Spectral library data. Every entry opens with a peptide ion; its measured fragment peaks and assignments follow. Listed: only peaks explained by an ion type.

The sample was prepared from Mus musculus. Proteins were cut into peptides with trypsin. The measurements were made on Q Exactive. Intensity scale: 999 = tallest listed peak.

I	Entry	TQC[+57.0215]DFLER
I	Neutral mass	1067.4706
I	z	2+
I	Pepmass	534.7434
mass | norm. int. | annotation
101.072 | 56 | imm Q
112.088 | 17 | imm R-NH3
120.081 | 18 | imm F
133.044 | 63 | imm C(cam)
157.109 | 17 | y1-H2O
158.093 | 14 | y1-NH3
175.120 | 234 | y1
202.119 | 36 | a2
212.104 | 73 | b2-H2O
213.088 | 36 | b2-NH3
230.114 | 412 | b2
276.065 | 38 | int(C[+57.0215]D)
286.152 | 16 | y2-H2O
287.136 | 22 | y2-NH3
304.162 | 116 | y2
373.117 | 12 | b3-NH3
390.147 | 28 | b3
400.220 | 19 | y3-NH3
417.247 | 128 | y3
423.134 | 54 | int(C[+57.0215]DF)
475.215 | 173 | y7-H2O++
525.742 | 27 | parent-H2O++
564.316 | 313 | y4
679.343 | 253 | y5
821.363 | 17 | y6-H2O
822.349 | 50 | y6-NH3
839.374 | 999 | y6
950.409 | 137 | y7-NH3
967.428 | 22 | y7
ID confidence: 0.99

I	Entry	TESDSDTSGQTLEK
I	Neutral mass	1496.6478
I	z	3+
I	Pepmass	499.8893
mass | norm. int. | annotation
101.072 | 120 | imm Q
129.103 | 394 | y1-H2O
130.087 | 174 | y1-NH3
145.062 | 94 | int(SG)
147.113 | 357 | y1
175.072 | 164 | int(SD-CO)
185.057 | 74 | int(SD-H2O)
186.089 | 107 | int(GQ)
199.073 | 81 | int(ES-H2O)
203.067 | 421 | int(SD)
203.103 | 899 | a2
217.083 | 89 | int(ES)
231.098 | 708 | b2
258.145 | 225 | y2-H2O
269.126 | 83 | int(GQT-H2O)
272.089 | 82 | int(SDS-H2O)
276.156 | 245 | y2
287.136 | 81 | int(GQT)
290.100 | 141 | int(SDS)
318.132 | 110 | b3
389.240 | 175 | y3
405.126 | 247 | int(SDSD)
415.147 | 115 | b4-H2O
433.159 | 95 | b4
490.289 | 483 | y4
502.180 | 135 | b5-H2O
520.191 | 93 | b5
601.321 | 143 | y5-NH3
617.203 | 154 | b6-H2O
618.348 | 133 | y5
635.220 | 230 | b6
675.370 | 999 | y6
744.391 | 99 | y7-H2O
762.401 | 851 | y7
863.444 | 96 | y8
ID confidence: 0.99